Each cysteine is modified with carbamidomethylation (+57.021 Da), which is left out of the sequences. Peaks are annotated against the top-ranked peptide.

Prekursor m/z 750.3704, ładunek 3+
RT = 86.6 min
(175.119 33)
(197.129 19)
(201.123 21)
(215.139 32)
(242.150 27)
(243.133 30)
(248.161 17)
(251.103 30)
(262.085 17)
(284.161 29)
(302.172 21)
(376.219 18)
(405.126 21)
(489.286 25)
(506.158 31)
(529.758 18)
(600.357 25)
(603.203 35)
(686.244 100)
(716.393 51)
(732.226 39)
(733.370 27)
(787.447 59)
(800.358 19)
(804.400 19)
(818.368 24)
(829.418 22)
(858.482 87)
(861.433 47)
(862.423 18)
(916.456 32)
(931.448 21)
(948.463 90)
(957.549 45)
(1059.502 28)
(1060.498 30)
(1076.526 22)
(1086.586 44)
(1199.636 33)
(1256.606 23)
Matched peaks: 248.161: y2 | 376.219: y3 | 733.370: y6 | 804.400: y7 | 861.433: y8 | 948.463: y9 | 1076.526: y10 | 818.368: b7 | 931.448: b8 | 1060.498: b9 | 1059.502: y10-17 | 529.758: y10-18(2+) | 800.358: b7-18
Assignment: SDLCQTLIELQSGADELQTK [firm, 99%]
PTMs: only the fixed ones | Formula: C93H157N25O37S | Mass error: +0.0 ppm | Cleavages seen: 10 of 19 | Taxon: Ectocarpus siliculosus | Observed mass: 2248.089 Da | Order not shown by the fragments: S1-L7, D15-L17, T19-K20

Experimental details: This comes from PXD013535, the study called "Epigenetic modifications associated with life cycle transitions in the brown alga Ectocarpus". The sample comes from Ectocarpus siliculosus. Experimental condition: strain: Ec32; material: histones from isolated nuclei; extract: acid-extracted histones, SDS-PAGE gel band, protease digest. Proteolysis: trypsin. Data were collected with HCD fragmentation on Q Exactive HF-X.